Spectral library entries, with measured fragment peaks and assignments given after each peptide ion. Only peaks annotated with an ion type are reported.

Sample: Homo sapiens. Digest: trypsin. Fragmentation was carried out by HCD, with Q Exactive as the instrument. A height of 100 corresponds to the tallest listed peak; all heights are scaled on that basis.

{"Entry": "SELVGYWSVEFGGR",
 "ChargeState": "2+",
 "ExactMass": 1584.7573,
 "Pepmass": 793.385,
 "peaks": [[136.076, 5, "immonium Y"], [159.092, 5, "immonium W"], [175.119, 2, "y1"], [185.165, 8, "internal LV-CO"], [189.087, 13, "a2"], [213.161, 5, "internal LV"], [217.082, 67, "b2"], [243.133, 2, "internal EL"], [270.181, 2, "internal LVG"], [272.134, 1, "y3-NH3"], [289.161, 5, "y3"], [302.171, 3, "a3"], [312.155, 3, "b3-H2O"], [320.161, 2, "internal VGY"], [330.166, 52, "b3"], [350.151, 1, "internal YW"], [401.239, 3, "a4"], [411.224, 2, "b4-H2O"], [429.234, 4, "b4"], [436.231, 14, "y4"], [458.261, 2, "a5"], [460.717, 1, "y8-NH3++"], [468.245, 4, "b5-H2O"], [486.256, 3, "b5"], [506.241, 1, "internal VGYW"], [547.266, 2, "y5-H2O"], [565.274, 10, "y5"], [631.309, 1, "b6-H2O"], [649.320, 2, "b6"], [664.342, 10, "y6"], [733.362, 1, "y7-H2O"], [751.372, 35, "y7"], [937.452, 50, "y8"], [1100.513, 21, "y9"], [1139.531, 2, "y10-H2O"], [1157.536, 100, "y10"], [1256.604, 26, "y11"], [1369.698, 6, "y12"]]}
Estimated confidence: 0.99

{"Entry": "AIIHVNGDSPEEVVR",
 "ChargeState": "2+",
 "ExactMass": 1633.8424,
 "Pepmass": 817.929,
 "peaks": [[175.119, 15, "y1"], [185.128, 16, "b2"], [186.124, 36, "internal VN-CO"], [214.120, 17, "internal VN"], [223.157, 11, "internal IH-CO"], [251.149, 19, "internal IH"], [407.276, 17, "a4"], [435.271, 45, "b4"], [534.342, 31, "b5"], [669.325, 60, "y12++"], [815.420, 21, "y7"], [987.473, 32, "y9"], [1101.516, 100, "y10"], [1200.576, 46, "y11"], [1337.648, 32, "y12"]]}
Estimated confidence: 0.99

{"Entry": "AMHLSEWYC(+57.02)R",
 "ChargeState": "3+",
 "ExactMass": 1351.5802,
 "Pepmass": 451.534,
 "peaks": [[102.055, 11, "immonium E"], [110.071, 40, "immonium H"], [136.076, 67, "immonium Y"], [159.092, 99, "immonium W"], [175.119, 26, "y1"], [223.156, 7, "internal HL-CO"], [249.610, 10, "y3++"], [251.149, 14, "internal HL"], [269.105, 11, "internal MH"], [318.122, 16, "y2-NH3"], [322.133, 8, "b3-H2O"], [334.137, 8, "y4-NH3++"], [335.150, 68, "y2"], [340.143, 34, "b3"], [425.231, 7, "a4"], [453.225, 11, "b4"], [498.213, 100, "y3"], [522.249, 8, "b5-H2O"], [540.258, 11, "b5"], [651.291, 11, "b6-H2O"], [684.288, 21, "y4"]]}
Estimated confidence: 0.99